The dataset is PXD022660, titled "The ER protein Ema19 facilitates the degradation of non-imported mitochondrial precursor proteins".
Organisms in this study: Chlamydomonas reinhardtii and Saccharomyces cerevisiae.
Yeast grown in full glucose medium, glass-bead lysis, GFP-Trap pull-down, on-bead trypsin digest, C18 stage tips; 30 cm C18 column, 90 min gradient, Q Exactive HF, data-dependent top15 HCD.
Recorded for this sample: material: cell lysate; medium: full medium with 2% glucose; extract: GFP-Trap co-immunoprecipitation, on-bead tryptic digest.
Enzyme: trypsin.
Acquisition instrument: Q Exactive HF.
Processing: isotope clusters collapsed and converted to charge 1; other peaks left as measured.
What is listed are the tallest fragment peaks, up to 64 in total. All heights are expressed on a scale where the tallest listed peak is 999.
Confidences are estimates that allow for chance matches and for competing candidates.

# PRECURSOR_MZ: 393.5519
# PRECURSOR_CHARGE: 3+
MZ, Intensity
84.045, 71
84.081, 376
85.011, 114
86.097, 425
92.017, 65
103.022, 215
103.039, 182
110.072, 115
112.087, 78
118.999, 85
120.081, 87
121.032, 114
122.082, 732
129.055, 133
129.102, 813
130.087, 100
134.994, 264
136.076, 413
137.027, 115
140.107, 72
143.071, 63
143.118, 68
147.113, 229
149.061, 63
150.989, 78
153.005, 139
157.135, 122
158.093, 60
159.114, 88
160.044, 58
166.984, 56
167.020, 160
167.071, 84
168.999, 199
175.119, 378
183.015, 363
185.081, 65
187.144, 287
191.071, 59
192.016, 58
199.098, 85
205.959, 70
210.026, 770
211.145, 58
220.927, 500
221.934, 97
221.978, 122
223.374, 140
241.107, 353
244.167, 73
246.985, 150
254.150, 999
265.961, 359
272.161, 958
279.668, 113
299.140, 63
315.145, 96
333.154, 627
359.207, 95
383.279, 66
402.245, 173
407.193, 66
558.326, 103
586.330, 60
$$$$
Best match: TIKYDPAKDK
Certainty: 0.60
Peak annotations: 84.081 imm(K-NH3), 86.097 imm(L/I), 129.102 y1-H2O, 130.087 y1-NH3, 136.076 imm(Y), 147.113 y1, 187.144 a2, 279.668 y5^2, 558.326 y5